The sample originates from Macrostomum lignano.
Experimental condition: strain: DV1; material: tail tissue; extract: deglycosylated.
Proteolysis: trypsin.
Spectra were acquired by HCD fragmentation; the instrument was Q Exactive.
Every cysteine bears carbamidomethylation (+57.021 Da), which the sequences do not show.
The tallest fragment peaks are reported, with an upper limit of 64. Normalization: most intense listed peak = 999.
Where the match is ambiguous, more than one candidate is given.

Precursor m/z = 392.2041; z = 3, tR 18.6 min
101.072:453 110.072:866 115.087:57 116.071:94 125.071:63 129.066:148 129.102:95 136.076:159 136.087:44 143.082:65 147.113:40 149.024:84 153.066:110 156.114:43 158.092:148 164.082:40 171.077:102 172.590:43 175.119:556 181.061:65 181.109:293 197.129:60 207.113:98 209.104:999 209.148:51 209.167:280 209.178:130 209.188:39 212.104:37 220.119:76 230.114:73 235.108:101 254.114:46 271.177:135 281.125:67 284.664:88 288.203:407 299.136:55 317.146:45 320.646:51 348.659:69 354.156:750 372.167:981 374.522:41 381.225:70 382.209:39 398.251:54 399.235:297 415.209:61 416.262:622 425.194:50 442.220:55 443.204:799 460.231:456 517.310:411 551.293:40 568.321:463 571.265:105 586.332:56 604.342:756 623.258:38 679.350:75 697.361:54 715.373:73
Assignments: {"175.12": "y1", "288.20": "y2", "416.26": "y3", "517.31": "y4", "604.34": "y5", "209.10": "b2", "372.17": "b3", "443.20": "b4", "571.27": "b5", "158.09": "y1-17", "271.18": "y2-17", "398.25": "y3-18", "399.24": "y3-17", "586.33": "y5-18", "715.37": "y6-17", "354.16": "b3-18", "425.19": "b4-18", "320.65": "b6-18^2", "181.11": "a2", "415.21": "a4", "207.11": "int AY-28", "212.10": "int TQ-18", "230.11": "int TQ", "235.11": "int AY", "299.14": "int QST-18", "317.15": "int QST", "101.07": "imm(Q)", "110.07": "imm(H)", "136.08": "imm(Y)"}
Candidate: HAYAQSTQIR [99%]
Mass error: +1.2 ppm; Explained intensity: 74%; Backbone bonds with an ion: 8 of 9; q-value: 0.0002; Neutral mass: 1173.590 Da; Residues whose order the peaks leave open: H1-A2